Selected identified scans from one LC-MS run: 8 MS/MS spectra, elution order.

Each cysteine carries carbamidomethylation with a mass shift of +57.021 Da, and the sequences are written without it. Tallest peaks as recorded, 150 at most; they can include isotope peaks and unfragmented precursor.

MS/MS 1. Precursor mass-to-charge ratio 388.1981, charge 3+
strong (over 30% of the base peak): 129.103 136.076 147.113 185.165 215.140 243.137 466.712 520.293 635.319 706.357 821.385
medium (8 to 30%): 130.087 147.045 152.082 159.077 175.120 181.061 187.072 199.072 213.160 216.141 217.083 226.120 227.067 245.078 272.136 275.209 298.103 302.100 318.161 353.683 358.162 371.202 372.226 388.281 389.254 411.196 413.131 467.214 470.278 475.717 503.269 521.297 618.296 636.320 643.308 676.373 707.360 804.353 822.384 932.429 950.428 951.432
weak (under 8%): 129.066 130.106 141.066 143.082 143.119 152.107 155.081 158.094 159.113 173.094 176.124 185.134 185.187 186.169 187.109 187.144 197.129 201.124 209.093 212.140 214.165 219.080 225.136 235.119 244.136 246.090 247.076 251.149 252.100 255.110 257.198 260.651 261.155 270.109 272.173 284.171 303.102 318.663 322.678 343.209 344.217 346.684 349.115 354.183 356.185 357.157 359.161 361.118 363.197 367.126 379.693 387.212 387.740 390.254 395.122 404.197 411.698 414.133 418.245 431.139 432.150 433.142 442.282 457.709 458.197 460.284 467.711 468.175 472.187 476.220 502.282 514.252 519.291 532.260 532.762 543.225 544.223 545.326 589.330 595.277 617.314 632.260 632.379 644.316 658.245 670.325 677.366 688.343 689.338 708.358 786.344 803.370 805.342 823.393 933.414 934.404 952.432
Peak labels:
185.165  a2
215.140  int(LE-CO)
821.385  y7
129.103  y1-H2O
466.712  y8-H2O 2+
520.293  y4
706.357  y6
635.319  y5
147.113  y1
243.137  int(LE)
950.428  y8
130.087  y1-NH3
822.384  y7 13C
467.214  y8-H2O 2+ 13C
275.209  y2
353.683  y6 2+
213.160  b2
159.077  int(DA-CO)
227.067  int(ED-H2O)
245.078  int(ED)
302.100  int(DAD)
707.360  y6 13C
636.320  y5 13C
411.196  y7 2+
187.072  int(DA)
521.297  y4 13C
318.161  y5 2+
951.432  y8 13C
804.353  y7-NH3
358.162  int(LED)
372.226  y3-NH3
503.269  y4-NH3
217.083  int(ED-CO)
475.717  y8 2+
216.141  int(LE-CO) 13C
618.296  y5-NH3
186.169  a2 13C
532.260  y9 2+
354.183  y6 2+ 13C
260.651  y4 2+
219.080  int(DM-CO)
411.698  y7 2+ 13C
246.090  int(MN)
247.076  int(DM)
689.338  y6-NH3
476.220  y8 2+ 13C
257.198  y2-H2O
433.142  int(DADM)
823.393  y7 13C2
803.370  y7-H2O
708.358  y6 13C2
130.106  y1-H2O 13C
617.314  y5-H2O
532.762  y9 2+ 13C
688.343  y6-H2O
261.155  y4 2+ 13C
431.139  int(EDAD)
361.118  int(DMN)
467.711  y8-H2O 2+ 13C2
214.165  b2 13C
502.282  y4-H2O
303.102  int(DAD) 13C
318.663  y5 2+ 13C
952.432  y8 13C2
Best candidate: VLEDADMNKK 0.99
Intensity explained: 67%

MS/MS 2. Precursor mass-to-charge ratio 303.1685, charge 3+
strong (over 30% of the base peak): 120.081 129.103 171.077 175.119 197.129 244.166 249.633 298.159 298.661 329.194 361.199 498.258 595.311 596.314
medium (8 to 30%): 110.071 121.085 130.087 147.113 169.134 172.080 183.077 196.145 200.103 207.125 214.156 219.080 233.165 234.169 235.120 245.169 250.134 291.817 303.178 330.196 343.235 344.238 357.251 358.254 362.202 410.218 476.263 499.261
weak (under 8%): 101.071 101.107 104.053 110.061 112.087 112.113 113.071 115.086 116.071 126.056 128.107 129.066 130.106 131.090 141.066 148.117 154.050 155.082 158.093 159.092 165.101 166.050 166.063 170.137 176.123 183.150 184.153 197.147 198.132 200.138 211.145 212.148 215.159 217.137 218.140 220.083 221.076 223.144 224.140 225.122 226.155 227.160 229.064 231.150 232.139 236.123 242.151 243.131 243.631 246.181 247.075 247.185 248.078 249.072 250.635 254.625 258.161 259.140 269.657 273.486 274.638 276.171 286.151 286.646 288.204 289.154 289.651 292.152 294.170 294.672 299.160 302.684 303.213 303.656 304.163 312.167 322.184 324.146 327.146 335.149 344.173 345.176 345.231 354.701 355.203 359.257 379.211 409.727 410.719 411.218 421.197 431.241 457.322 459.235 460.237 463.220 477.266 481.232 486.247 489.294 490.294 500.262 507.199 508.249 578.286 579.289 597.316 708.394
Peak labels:
298.159  y4 2+
595.311  y4
498.258  y3
361.199  y2
249.633  y3 2+
175.119  y1
596.314  y4 13C
298.661  y4 2+ 13C
214.156  int(QL-CO)
235.120  int(PH)
476.263  int(QLPH)
110.071  H immonium
499.261  y3 13C
410.218  y6-NH3 2+
250.134  y3 2+ 13C
207.125  int(PH-CO)
362.202  y2 13C
183.077  b2-NH3
200.103  b2
183.150  int(LP-CO)
410.719  y6-NH3 2+ 13C
578.286  y4-NH3
211.145  int(LP)
344.173  y2-NH3
481.232  y3-NH3
477.266  int(QLPH) 13C
299.160  y4 2+ 13C2
101.071  Q immonium
597.316  y4 13C2
112.087  R-NH3 immonium
354.701  y5 2+
159.092  W immonium
158.093  y1-NH3
215.159  int(QL-CO) 13C
242.151  int(QL)
236.123  int(PH) 13C
212.148  int(LP) 13C
324.146  int(HW)
579.289  y4-NH3 13C
176.123  y1 13C
500.262  y3 13C2
184.153  int(LP-CO) 13C
250.635  y3 2+ 13C2
708.394  y5
345.176  y2-NH3 13C
421.197  int(PHW)
411.218  y6-NH3 2+ 13C2
355.203  y5 2+ 13C
Best candidate: AQLPHWR 0.99
Intensity explained: 50%

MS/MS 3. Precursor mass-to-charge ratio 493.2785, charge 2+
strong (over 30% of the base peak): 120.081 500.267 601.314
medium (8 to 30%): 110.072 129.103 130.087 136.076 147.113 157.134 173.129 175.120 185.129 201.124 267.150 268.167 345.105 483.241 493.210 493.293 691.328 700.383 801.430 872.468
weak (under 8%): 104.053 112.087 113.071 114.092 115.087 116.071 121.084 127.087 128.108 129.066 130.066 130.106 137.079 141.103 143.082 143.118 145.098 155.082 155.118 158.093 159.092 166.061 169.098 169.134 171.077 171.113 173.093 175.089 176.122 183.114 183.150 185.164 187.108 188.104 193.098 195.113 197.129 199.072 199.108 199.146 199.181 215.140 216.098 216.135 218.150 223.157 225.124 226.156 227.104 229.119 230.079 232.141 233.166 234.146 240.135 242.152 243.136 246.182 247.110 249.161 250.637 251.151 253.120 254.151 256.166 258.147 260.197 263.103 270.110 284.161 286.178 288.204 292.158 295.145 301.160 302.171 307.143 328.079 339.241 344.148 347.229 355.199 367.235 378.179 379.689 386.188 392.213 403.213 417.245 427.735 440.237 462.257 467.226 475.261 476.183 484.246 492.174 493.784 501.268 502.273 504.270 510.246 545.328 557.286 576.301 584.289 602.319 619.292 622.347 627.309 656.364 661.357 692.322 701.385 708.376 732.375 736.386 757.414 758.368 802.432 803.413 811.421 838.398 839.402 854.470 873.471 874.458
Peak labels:
500.267  y4
601.314  y5
157.134  a2
185.129  b2
801.430  y7
175.120  y1
700.383  y6
268.167  b3-H2O
872.468  y8
483.241  y4-NH3
602.319  y5 13C
286.178  b3
501.268  y4 13C
802.432  y7 13C
403.213  y3
250.637  y4 2+
158.093  y1-NH3
392.213  y7-H2O 2+
701.385  y6 13C
584.289  y5-NH3
873.471  y8 13C
301.160  y5 2+
484.246  y4-NH3 13C
112.087  R-NH3 immonium
302.171  int(TVT)
367.235  b4-H2O
284.161  int(TVT-H2O)
104.053  M immonium
176.122  y1 13C
386.188  y3-NH3
427.735  y8-H2O 2+
502.273  y4 13C2
292.158  y5-H2O 2+
Best candidate: LATVTPPMR 0.99
Intensity explained: 32%
Probably mixed in: FFDNDISK (2+), giving y1 147.113, y2 234.146, b2 295.145, y3 347.229, y4 462.257, y5 576.301, y6 691.328, y7 838.398

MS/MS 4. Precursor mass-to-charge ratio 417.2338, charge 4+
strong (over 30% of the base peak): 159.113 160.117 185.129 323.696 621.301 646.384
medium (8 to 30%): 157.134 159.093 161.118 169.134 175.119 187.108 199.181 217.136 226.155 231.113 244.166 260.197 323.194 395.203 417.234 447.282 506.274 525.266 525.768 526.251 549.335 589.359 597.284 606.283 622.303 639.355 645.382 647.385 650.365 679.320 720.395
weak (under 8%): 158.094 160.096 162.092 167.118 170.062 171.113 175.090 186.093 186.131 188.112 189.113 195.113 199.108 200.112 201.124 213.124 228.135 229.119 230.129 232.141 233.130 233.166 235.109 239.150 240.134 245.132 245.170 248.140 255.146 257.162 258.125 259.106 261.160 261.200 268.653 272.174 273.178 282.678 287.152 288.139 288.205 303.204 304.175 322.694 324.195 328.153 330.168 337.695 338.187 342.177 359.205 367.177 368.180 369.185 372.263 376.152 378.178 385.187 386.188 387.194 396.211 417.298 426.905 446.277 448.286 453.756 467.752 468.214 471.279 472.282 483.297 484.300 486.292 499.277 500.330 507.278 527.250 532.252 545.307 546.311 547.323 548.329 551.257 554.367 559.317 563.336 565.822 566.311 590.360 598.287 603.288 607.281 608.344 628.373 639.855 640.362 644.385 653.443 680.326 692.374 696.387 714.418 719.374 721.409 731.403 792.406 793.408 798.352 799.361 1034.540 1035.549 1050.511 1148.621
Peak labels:
244.166  y2
525.266  b8-H2O 2+
417.234  p 4+
525.768  b8-H2O 2+ 13C
639.355  y10 2+
226.155  y2-H2O
639.855  y10 2+ 13C
372.263  y3
483.297  y4-NH3
258.125  b2-H2O
467.752  b7-H2O 2+
714.418  y6
245.170  y2 13C
640.362  y10 2+ 13C2
1050.511  b8-NH3
565.822  y9 2+
248.140  a2
337.695  b5-H2O 2+
484.300  y4-NH3 13C
338.187  b5-NH3 2+
259.106  b2-NH3
Best candidate: QFLFRPYDVQKPK 0.90
Intensity explained: 13%

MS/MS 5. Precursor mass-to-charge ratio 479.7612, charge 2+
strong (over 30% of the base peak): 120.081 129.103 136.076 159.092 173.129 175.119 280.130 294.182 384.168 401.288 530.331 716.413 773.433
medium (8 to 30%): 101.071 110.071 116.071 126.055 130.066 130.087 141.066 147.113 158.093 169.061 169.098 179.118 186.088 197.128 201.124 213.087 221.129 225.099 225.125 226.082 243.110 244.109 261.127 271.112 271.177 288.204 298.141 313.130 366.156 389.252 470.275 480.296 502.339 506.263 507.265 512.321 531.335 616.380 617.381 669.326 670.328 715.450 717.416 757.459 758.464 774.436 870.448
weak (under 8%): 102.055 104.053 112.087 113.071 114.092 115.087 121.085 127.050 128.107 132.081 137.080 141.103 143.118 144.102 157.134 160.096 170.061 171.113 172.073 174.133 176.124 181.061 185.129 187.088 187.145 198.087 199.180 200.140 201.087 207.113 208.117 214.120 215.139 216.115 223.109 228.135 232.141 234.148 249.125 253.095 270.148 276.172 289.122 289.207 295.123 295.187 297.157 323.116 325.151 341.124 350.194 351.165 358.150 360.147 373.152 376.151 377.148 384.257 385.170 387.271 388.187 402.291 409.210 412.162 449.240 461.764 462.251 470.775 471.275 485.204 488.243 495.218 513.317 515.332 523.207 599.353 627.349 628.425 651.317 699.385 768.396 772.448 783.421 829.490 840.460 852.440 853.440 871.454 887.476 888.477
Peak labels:
530.331  y4
773.433  y6
175.119  y1
401.288  y3
159.092  W immonium
716.413  y5
774.436  y6 13C
186.088  b2
169.061  b2-NH3
531.335  y4 13C
288.204  y2
243.110  b3
158.093  a2
512.321  y4-H2O
225.099  b3-H2O
271.177  y2-NH3
717.416  y5 13C
226.082  b3-NH3
870.448  y7-NH3
887.476  y7
402.291  y3 13C
102.055  E immonium
373.152  int(GWE)
350.194  y5-NH3 2+
699.385  y5-NH3
112.087  R-NH3 immonium
160.096  W immonium 13C
871.454  y7-NH3 13C
412.162  b4-NH3
176.124  y1 13C
384.257  y3-NH3
888.477  y7 13C
358.150  int(NGW)
289.207  y2 13C
Best candidate: ANGWELLR 0.99
Intensity explained: 36%

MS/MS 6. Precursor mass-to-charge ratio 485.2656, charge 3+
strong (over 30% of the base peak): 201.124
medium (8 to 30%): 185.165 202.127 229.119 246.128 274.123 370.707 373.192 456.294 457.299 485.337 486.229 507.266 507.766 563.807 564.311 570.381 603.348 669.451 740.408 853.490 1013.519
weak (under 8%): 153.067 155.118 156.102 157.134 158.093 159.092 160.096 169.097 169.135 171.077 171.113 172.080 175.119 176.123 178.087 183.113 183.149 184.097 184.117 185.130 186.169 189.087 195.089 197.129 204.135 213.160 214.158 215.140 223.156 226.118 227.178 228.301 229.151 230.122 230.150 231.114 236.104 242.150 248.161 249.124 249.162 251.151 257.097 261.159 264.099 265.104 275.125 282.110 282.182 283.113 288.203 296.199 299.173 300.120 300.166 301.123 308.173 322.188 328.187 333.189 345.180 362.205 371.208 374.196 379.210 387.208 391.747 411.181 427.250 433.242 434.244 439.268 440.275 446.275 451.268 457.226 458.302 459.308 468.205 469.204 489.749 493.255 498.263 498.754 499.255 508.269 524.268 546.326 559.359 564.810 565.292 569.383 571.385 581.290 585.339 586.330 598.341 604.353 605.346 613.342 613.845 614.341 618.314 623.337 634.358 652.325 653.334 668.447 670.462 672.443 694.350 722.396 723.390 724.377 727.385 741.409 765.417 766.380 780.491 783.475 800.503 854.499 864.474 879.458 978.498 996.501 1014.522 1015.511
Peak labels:
201.124  a2
229.119  b2
740.408  y7
185.165  int(LV-CO)
603.348  y6
507.266  y9 2+
563.807  y10 2+
370.707  y7 2+
274.123  int(IC)
1013.519  y9
507.766  y9 2+ 13C
853.490  y8
246.128  int(IC-CO)
202.127  a2 13C
373.192  int(VIC)
564.311  y10 2+ 13C
741.409  y7 13C
213.160  int(LV)
248.161  y2
1014.522  y9 13C
604.353  y6 13C
613.342  y11 2+
433.242  y4
371.208  y7 2+ 13C
854.499  y8 13C
498.754  y9-NH3 2+
411.181  int(CIH)
230.122  b2 13C
362.205  y3
613.845  y11 2+ 13C
508.269  y9 2+ 13C2
157.134  int(LA-CO)
427.250  y8 2+
722.396  y7-H2O
564.810  y10 2+ 13C2
524.268  int(ICIH)
546.326  y5
328.187  b3
195.089  int(HG)
498.263  y9-H2O 2+
186.169  int(LV-CO) 13C
996.501  y9-NH3
308.173  int(IHG)
242.150  int(GLA)
387.208  int(ICI)
251.151  int(IH)
614.341  y11 2+ 13C2
275.125  int(IC) 13C
374.196  int(VIC) 13C
223.156  int(IH-CO)
230.150  y2-H2O
434.244  y4 13C
249.162  y2 13C
345.180  y3-NH3
499.255  y9-NH3 2+ 13C
185.130  int(LA)
468.205  int(CIHG)
379.210  int(HGLA)
585.339  y6-H2O
Best candidate: DLVICIHGLANTK 0.99
Intensity explained: 60%
Probably mixed in: GLQLILGTR (2+), giving b2 171.113, y1 175.119, b3 299.173, y3 333.189, y4 446.275, y5 559.359, y6 672.443, y7 800.503

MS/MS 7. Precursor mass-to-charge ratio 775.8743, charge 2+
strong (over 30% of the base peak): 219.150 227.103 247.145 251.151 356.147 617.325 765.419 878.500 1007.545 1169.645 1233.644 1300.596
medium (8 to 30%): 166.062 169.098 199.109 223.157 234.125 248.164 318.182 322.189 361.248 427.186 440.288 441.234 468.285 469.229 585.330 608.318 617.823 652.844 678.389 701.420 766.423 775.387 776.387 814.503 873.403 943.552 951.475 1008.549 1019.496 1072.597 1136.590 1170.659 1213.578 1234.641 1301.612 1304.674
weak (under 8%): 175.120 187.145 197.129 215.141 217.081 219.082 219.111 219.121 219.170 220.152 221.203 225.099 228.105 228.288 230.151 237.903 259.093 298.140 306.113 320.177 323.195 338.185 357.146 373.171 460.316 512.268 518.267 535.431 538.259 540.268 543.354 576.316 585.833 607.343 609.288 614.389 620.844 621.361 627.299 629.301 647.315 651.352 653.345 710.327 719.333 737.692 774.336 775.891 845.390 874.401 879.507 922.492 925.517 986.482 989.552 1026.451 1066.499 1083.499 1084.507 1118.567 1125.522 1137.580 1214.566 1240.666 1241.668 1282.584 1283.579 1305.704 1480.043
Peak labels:
1300.596  y10
251.151  b2
322.189  y2
223.157  a2
1213.578  y9
951.475  y7
175.120  y1
719.333  y11 2+
710.327  y11-H2O 2+
1066.499  y8
538.259  y4
1283.579  y10-NH3
651.352  y5
338.185  b3
1282.584  y10-H2O
323.195  y2 13C
320.177  b3-H2O
Best candidate: LHSFDNWITDFR 0.90
Intensity explained: 12%
Probably mixed in: VFAPEEISAM[+15.9949]VLTK (2+), giving b2 247.145, y2 248.164, b3 318.182, y3 361.248, y4 460.316, y6 678.389, y7 765.419, y8 878.500, y9 1007.545, y10 1136.590, y11 1233.644, y12 1304.674

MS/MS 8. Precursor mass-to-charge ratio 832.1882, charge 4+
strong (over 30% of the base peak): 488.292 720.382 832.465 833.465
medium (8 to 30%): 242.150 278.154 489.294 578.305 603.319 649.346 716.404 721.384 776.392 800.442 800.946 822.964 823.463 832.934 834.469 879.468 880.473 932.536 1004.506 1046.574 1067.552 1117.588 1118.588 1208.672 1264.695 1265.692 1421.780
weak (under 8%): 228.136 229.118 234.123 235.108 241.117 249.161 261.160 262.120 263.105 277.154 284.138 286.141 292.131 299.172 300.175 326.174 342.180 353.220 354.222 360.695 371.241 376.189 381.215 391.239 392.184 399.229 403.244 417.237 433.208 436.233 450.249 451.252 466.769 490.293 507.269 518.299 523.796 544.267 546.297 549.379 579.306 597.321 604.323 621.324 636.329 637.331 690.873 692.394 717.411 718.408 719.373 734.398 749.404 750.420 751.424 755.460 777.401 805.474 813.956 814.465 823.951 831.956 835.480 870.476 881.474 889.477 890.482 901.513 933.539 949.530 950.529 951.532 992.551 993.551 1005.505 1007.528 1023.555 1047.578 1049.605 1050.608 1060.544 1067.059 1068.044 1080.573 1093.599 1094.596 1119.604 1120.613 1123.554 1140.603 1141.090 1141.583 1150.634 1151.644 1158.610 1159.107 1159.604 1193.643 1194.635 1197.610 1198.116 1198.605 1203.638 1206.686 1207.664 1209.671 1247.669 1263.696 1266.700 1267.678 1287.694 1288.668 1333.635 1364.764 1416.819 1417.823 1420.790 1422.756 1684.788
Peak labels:
488.292  y4
720.382  b8
879.468  y7
716.404  y6
932.536  b10
603.319  y5
278.154  y2
721.384  b8 13C
649.346  b7
880.473  y7 13C
489.294  y4 13C
578.305  b6
1067.552  y18 2+ 13C
1046.574  b11
1067.059  y18 2+
1093.599  y9
1416.819  y12
933.539  b10 13C
507.269  b5
249.161  int(LY-CO)
299.172  b3
417.237  b9 2+
1198.116  y20 2+ 13C
992.551  y8
234.123  int(NF-CO)
717.411  y6 13C
1197.610  y20 2+
881.474  y7 13C2
1417.823  y12 13C
228.136  b2
466.769  b10 2+
597.321  b12 2+
1159.107  b22-H2O 2+ 13C
326.174  int(LDP)
1158.610  b22-H2O 2+
1684.788  b16
993.551  y8 13C
604.323  y5 13C
1047.578  b11 13C
1094.596  y9 13C
579.306  b6 13C
1140.603  y19 2+
1206.686  y10
391.239  y3
1159.604  b22-H2O 2+ 13C2
235.108  int(FS)
436.233  b4
262.120  int(NF)
523.796  b11 2+
277.154  int(LY)
1193.643  b12
392.184  int(YLD)
549.379  int(PKPIL)
229.118  int(LD)
901.513  y15 2+
360.695  b8 2+
1060.544  b20 2+
490.293  y4 13C2
Best candidate: VQAHAAAALVNFSEDCPKPILTLYLDPLMK 0.99
Intensity explained: 40%
Probably mixed in: QLGVGGTVSLLWFQR (2+), giving b2 242.150, y3 450.249, y4 636.329, y7 949.530, y11 1263.696

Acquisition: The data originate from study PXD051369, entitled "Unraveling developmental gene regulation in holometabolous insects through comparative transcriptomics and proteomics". Taxon: Bombyx mori. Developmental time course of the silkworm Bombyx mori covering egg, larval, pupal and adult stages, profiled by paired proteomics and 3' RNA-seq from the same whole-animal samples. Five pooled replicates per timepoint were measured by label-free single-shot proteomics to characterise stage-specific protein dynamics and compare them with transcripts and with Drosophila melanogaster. Recorded for this sample: material: whole animal; time: pupa, day 3 post-pupation; stage: pupa. Proteolysis was carried out with trypsin. Measured on Orbitrap Exploris 480 (HCD).